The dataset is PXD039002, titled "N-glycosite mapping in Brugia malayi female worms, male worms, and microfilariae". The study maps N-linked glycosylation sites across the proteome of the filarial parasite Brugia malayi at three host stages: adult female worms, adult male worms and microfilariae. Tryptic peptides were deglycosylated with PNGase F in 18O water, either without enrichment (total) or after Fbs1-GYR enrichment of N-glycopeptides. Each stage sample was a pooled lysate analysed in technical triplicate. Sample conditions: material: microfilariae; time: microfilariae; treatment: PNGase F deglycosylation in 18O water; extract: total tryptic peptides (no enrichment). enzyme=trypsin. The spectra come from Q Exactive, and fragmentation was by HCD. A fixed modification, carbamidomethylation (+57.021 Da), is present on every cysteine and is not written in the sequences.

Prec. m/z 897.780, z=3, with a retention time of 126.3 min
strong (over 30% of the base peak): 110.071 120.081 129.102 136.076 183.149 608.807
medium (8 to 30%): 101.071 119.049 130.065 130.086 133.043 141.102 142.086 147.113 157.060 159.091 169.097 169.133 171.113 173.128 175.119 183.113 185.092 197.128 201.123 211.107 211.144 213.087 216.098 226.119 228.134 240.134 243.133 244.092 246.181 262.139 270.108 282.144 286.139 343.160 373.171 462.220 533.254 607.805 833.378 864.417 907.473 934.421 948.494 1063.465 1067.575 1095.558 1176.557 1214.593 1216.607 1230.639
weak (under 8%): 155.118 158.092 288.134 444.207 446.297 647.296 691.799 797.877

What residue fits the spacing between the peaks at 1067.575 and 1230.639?
The spacing of 163.064 matches tyrosine (Y), whose residue mass is 163.063.

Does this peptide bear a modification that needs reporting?
Modifications to report: none.

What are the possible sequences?
LNLSTRPEVGYLGDIETWNAAEDK [0.99]

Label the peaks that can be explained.
147.113 = y1, 262.139 = y2, 462.220 = y4, 533.254 = y5, 647.296 = y6, 833.378 = y7, 934.421 = y8, 1063.465 = y9, 1176.557 = y10, 228.134 = b2, 1067.575 = b10, 1230.639 = b11, 129.102 = y1-H2O, 130.086 = y1-NH3, 373.171 = y3-H2O, 444.207 = y4-H2O, 211.107 = b2-NH3, 286.139 = internal EVG, 136.076 = imm Y, 159.091 = imm W

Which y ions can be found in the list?
y1, y2, y4, y5, y6, y7, y8, y9 and y10.

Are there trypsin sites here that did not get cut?
Zero.

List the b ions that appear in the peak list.
b2, b10 and b11.